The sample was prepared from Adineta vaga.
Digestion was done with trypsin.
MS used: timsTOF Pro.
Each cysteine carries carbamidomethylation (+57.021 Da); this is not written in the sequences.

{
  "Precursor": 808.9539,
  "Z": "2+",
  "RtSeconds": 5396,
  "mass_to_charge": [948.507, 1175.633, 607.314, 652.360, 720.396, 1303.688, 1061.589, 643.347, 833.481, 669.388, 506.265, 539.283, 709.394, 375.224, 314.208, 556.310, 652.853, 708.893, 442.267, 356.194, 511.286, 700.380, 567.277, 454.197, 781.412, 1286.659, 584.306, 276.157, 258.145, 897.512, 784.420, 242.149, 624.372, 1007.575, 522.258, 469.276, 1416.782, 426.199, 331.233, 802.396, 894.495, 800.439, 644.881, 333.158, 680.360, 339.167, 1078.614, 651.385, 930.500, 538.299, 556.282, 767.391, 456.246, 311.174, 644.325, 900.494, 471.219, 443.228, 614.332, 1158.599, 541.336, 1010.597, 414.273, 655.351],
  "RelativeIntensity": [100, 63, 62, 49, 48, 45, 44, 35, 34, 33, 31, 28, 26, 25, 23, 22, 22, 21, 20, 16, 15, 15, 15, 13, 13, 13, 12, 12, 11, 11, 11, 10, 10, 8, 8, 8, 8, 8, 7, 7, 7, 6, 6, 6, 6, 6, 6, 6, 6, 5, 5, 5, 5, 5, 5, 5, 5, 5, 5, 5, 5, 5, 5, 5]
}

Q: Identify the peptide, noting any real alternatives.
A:
#1 SLIQNLDLLTMVEK - 99%

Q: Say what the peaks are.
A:
| m/z | ion |
|---|---|
| 276.157 | y2 |
| 375.224 | y3 |
| 506.265 | y4 |
| 607.314 | y5 |
| 720.396 | y6 |
| 833.481 | y7 |
| 948.507 | y8 |
| 1061.589 | y9 |
| 1175.633 | y10 |
| 1303.688 | y11 |
| 1416.782 | y12 |
| 708.893 | y12^2+ |
| 314.208 | b3 |
| 442.267 | b4 |
| 556.310 | b5 |
| 669.388 | b6 |
| 784.420 | b7 |
| 897.512 | b8 |
| 1010.597 | b9 |
| 258.145 | y2-H2O |
| 930.500 | y8-H2O |
| 1158.599 | y10-NH3 |
| 1286.659 | y11-NH3 |
| 643.347 | y11-H2O^2+ |
| 700.380 | y12-NH3^2+ |
| 538.299 | b5-H2O |
| 539.283 | b5-NH3 |
| 651.385 | b6-H2O |
| 767.391 | b7-NH3 |
| 414.273 | a4 |
| 800.439 | precursor-NH3^2+ |
| 242.149 | int(IQ) |
| 356.194 | int(IQN) |
| 456.246 | int(NLDL) |
| 469.276 | int(LIQN) |
| 471.219 | int(QNLD) |
| 709.394 | y12^2+ 13C |